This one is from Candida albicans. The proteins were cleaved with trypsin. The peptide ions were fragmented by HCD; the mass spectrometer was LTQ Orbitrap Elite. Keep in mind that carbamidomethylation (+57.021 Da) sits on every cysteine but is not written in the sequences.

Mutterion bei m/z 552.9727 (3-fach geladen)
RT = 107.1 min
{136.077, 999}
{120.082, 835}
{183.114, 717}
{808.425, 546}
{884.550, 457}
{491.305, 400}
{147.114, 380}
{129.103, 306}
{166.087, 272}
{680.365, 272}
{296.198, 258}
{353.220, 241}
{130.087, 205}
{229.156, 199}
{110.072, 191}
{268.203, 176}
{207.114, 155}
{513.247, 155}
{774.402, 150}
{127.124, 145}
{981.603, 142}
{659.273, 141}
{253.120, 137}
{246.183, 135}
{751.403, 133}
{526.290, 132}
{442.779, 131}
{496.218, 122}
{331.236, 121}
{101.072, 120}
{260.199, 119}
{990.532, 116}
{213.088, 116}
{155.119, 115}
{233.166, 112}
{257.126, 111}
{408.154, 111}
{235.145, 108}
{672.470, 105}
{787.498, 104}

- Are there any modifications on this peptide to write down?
  No reportable modification.

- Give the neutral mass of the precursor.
  1655.896 Da; that is (m/z − 1.00728) times 3.

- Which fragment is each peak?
  immonium Q (101.072), y1-H2O (129.103), y1-NH3 (130.087), immonium Y (136.077), y1 (147.114), y2-NH3 (229.156), y2 (246.183), b3 (257.126), y8++ (442.779), y9++ (491.305), b6-NH3 (496.218), b6 (513.247), int PDLSL (526.290), y6 (672.470), y7 (787.498), y8 (884.550), y9 (981.603)

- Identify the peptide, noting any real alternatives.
  AANQGAYPPDLSLIVK, 0.99

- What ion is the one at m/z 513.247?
  At m/z 513.247: b6, corresponding to the first 6 residues (AANQGA), charge 1+.

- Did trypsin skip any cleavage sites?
  No, none.

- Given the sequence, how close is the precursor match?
  That is an error of +4.8 ppm, since the calculated m/z is 552.9700.

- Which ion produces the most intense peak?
  The peak at m/z 136.077 belongs to immonium Y, i.e. the immonium ion of tyrosine.